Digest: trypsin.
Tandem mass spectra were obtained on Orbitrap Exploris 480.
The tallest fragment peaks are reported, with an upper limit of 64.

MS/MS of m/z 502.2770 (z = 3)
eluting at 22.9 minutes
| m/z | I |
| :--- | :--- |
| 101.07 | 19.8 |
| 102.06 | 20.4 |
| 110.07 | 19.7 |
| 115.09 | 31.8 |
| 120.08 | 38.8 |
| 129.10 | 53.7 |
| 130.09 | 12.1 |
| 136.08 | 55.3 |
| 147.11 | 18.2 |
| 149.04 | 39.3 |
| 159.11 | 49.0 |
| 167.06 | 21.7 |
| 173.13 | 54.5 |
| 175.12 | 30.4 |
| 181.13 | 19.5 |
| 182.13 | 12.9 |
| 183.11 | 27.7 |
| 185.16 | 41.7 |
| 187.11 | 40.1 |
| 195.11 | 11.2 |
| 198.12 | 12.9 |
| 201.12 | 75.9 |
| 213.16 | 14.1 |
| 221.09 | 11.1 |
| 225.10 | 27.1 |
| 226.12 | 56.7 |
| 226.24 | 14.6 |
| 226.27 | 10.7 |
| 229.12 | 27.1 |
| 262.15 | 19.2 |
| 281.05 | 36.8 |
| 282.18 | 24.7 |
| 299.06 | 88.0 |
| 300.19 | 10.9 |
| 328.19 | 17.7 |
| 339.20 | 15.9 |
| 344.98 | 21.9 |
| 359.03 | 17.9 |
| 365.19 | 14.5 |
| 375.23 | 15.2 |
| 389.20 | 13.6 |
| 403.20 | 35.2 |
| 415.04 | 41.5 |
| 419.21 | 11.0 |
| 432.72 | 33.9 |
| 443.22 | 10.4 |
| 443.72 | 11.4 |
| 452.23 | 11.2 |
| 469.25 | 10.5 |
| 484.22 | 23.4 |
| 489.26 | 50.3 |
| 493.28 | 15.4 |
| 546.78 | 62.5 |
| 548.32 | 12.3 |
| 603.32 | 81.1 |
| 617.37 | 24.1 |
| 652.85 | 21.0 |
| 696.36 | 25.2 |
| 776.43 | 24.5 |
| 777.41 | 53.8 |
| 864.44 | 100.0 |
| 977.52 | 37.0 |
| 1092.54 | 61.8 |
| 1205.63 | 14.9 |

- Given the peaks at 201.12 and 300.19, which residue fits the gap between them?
  The two peaks differ by 99.07; this matches valine (V), residue mass 99.07.

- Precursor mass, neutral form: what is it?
  1503.809 Da, found by subtracting 1.00728 from the m/z and multiplying the difference by 3.

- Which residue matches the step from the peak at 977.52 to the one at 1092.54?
  A gap of 115.02 fits aspartate (D), residue mass 115.03.

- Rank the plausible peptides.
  {"LSVLDLSC(cam)NKLSR": "secure, 99%"}

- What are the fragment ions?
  [(159.11, "int(SV-CO)"), (173.13, "a2"), (175.12, "y1"), (183.11, "b2-H2O"), (185.16, "int(VL-CO)"), (187.11, "int(SV)"), (201.12, "b2"), (213.16, "int(VL)"), (229.12, "int(LD)"), (262.15, "y2"), (282.18, "b3-H2O"), (300.19, "b3"), (328.19, "int(VLD)"), (375.23, "y3"), (389.20, "y6++"), (432.72, "y7++"), (489.26, "y8++"), (546.78, "y9++"), (603.32, "y10++"), (617.37, "y5"), (652.85, "y11++"), (696.36, "y12++"), (777.41, "y6"), (864.44, "y7"), (977.52, "y8"), (1092.54, "y9"), (1205.63, "y10")]

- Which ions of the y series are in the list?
  y1, y2, y3, y5, y6, y7, y8, y9, y10, y11 and y12.

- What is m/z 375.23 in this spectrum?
  The signal at m/z 375.23 corresponds to y3, namely the last 3 residues (LSR), charge 1+.

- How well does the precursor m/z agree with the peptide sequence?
  The m/z should be 502.2766 in theory, so the error is +0.8 ppm.